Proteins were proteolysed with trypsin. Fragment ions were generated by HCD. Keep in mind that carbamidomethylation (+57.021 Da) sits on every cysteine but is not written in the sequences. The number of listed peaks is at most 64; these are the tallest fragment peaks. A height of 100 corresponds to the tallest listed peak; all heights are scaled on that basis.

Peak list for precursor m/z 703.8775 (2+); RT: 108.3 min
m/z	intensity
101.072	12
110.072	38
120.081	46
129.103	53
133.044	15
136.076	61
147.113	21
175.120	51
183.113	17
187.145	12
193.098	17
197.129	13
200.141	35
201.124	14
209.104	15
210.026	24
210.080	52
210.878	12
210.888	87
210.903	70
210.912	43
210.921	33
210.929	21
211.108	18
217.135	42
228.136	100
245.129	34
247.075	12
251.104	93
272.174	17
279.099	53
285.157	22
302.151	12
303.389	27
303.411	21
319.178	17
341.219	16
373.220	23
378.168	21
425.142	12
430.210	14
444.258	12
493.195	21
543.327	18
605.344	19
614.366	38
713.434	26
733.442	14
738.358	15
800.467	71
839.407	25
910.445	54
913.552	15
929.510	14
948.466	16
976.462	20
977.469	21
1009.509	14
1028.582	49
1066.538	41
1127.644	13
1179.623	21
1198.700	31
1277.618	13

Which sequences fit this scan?
INLGVATYGNAWK
Match confidence: 99%

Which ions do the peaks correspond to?
b2 = 228.136; Y immonium = 136.076; y8 = 910.445; y1-H2O = 129.103; y10 = 1066.538; a2 = 200.141; y7 = 839.407; int(NLG) = 285.157; y11 = 1179.623; y1 = 147.113; b2-NH3 = 211.108; b3 = 341.219; y6 = 738.358; y9 = 1009.509
Another precursor seems to contribute: DYVDISVAVATPR, 2+, precursor 703.37. Ions: y1 = 175.120; y2 = 272.174; b2 = 279.099; y3 = 373.220; b3 = 378.168; y4 = 444.258; b4 = 493.195; y5 = 543.327; y6 = 614.366; y7 = 713.434; y8 = 800.467; y9 = 913.552; y10 = 1028.582; y11 = 1127.644